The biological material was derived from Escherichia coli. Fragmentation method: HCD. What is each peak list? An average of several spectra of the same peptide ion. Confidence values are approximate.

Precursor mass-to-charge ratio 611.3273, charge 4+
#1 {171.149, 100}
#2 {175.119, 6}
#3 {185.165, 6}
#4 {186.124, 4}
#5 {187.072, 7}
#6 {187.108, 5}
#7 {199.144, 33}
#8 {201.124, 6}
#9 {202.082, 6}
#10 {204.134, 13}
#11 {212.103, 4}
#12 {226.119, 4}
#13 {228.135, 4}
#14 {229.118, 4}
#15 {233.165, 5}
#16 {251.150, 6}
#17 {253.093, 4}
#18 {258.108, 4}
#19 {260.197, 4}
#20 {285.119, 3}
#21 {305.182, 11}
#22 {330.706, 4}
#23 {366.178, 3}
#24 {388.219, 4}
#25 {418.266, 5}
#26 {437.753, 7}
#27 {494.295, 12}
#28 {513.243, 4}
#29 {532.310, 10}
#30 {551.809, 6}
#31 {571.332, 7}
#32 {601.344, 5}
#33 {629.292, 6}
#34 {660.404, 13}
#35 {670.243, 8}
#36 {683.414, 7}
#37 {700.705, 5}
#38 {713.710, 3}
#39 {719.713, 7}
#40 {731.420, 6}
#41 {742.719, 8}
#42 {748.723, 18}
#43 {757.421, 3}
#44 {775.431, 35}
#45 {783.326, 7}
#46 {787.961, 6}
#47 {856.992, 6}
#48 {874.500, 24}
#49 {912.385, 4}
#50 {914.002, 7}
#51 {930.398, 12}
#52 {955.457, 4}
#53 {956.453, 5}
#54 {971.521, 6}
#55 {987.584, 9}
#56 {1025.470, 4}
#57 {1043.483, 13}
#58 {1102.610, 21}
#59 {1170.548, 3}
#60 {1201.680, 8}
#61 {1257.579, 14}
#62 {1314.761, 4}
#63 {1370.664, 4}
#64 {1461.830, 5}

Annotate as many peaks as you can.
y2 +GK 204.13
y3 +T 305.18
y4 +L 418.27
y5 +N 532.31
y6 +K 660.40
y6^2 330.71
y7 +D 775.43
y7^2 388.22
y8 +V 874.50
y8^2 437.75
y9 +L 987.58
y9^2 494.30
y10 +D 1102.61
y10^2 551.81
y11 +V 1201.68
y11^2 601.34
y12 +L 1314.76
y13 +F 1461.83
y13^2 731.42
y14^2 +L 787.96
y15^3 +H 571.33
y16^2 +N(+0.98) 914.00
y17^2 +D 971.52
y19^3 +GT 700.71
y20^3 +G 719.71
y21^3 +S 748.72
b2 +VV 199.14
y2-H2O 186.12
y2-NH3 187.11
y4-NH3^2 201.12
y7-H2O 757.42
a2 171.15
SGG internal 202.08
NL internal 228.14
DL internal 229.12
HL internal 251.15
N(+0.98)H internal 253.09
N(+0.98)HL internal 366.18
N(+0.98)HLF internal 513.24

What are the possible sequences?
VVSGGTDN(+0.98)HLFLVDLVDKNLTGK, probability 99%

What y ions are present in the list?
y2, y3, y4, y5, y6, y7, y8, y9, y10, y11, y12, y13, y14, y15, y16, y17, y19, y20 and y21.

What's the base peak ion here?
m/z 171.149 is assigned as a2, that is, the first 2 residues (VV), charge 1+, minus CO.

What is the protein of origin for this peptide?
Serine hydroxymethyltransferase (glyA, P0A825), residues 309 to 331.